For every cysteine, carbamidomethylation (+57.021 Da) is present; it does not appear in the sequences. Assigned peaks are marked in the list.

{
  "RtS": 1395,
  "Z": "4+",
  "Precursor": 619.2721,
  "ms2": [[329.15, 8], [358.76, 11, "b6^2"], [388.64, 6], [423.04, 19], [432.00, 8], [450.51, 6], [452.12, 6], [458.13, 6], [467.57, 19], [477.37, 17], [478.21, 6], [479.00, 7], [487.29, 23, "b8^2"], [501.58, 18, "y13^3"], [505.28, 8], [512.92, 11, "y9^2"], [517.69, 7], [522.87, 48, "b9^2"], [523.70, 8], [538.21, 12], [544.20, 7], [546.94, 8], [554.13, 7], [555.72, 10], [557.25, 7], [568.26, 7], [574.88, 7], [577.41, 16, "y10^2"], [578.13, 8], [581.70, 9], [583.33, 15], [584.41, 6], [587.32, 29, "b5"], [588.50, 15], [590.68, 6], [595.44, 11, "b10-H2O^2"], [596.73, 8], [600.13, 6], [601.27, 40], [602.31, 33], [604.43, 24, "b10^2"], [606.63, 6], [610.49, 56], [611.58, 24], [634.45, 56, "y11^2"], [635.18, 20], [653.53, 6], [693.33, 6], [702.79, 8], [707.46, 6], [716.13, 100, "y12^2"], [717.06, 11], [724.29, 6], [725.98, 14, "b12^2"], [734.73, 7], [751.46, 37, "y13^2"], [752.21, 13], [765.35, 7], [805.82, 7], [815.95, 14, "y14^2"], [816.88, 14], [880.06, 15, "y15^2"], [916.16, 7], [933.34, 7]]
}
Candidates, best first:
  KQMQAEQEAYNEDDEHPGAQR - 99%
Modifications: none
Formula: C100H152N32O40S
Calculated mass: 2473.0564 Da
Precursor error: +1.2 ppm
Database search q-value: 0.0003
Neutral mass: 2473.059 Da
Residues the ladder does not order: K1-A5, D13-R21

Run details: Protein cleavage by trypsin. Peptide fragmentation: CID. Fragments were measured at unit resolution, so match them within 0.5 m/z.